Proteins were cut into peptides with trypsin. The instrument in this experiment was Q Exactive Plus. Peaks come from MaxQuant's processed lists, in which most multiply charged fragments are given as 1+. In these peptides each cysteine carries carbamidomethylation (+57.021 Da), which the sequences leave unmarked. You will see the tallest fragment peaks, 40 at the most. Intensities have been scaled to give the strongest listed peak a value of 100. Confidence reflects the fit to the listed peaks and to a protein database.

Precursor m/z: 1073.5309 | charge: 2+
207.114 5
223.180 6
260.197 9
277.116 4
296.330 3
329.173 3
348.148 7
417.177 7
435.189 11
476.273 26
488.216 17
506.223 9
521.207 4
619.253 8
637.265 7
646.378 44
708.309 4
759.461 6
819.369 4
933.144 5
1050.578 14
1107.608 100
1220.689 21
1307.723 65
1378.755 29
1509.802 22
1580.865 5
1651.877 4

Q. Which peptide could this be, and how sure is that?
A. MSFEAAMASLGGSFIGISELK
Probability: 99%
Other contenders: none found

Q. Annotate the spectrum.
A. 260.197 = y2, 476.273 = y4, 646.378 = y6, 759.461 = y7, 1050.578 = y10, 1107.608 = y11, 1220.689 = y12, 1307.723 = y13, 1378.755 = y14, 1509.802 = y15, 1651.877 = y17, 637.265 = b6, 619.253 = b6-H2O, 277.116 = internal FE, 435.189 = internal SFEA

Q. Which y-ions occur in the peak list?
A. y2, y4, y6, y7, y10, y11, y12, y13, y14, y15 and y17.

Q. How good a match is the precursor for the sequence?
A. m/z calculated: 1073.5316. Resulting error: -0.6 ppm.

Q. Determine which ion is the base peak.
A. The peak at m/z 1107.608 comes from y11, that is, the last 11 residues (GGSFIGISELK), charge 1+.

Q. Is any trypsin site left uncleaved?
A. No, none.